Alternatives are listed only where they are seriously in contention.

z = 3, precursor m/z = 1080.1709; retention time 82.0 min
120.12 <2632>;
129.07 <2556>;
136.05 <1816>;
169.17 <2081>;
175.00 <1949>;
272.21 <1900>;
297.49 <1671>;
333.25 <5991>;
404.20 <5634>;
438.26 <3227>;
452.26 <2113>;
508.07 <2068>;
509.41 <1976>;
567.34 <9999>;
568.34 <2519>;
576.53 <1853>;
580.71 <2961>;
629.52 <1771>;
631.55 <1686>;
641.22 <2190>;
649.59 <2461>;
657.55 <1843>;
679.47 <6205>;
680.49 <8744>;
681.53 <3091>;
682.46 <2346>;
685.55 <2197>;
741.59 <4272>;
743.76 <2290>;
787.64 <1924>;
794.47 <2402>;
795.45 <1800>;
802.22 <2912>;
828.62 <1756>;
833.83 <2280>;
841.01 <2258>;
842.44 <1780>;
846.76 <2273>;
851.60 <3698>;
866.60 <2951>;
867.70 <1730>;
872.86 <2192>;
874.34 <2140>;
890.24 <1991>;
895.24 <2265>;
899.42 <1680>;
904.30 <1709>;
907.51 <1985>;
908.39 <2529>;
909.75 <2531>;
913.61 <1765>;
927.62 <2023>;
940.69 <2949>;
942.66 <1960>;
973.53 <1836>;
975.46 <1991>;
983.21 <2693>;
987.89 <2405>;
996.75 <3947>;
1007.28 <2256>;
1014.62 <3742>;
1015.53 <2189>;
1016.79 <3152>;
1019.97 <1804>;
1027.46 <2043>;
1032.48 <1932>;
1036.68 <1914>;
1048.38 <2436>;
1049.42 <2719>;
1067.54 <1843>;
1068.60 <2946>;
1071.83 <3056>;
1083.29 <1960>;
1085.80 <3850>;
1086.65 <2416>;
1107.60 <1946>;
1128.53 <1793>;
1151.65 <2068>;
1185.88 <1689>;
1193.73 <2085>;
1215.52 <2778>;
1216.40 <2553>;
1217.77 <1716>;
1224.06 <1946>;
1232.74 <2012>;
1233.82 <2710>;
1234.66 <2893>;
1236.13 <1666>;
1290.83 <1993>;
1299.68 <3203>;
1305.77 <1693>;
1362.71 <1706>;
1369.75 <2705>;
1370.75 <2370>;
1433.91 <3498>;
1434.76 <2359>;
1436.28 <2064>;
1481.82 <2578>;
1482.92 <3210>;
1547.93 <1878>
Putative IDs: unidentified
Observed mass: 3237.491 Da

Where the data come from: The digest was prepared with trypsin. Measured on Orbitrap Eclipse. Expect fragment mass errors of up to 0.5 m/z.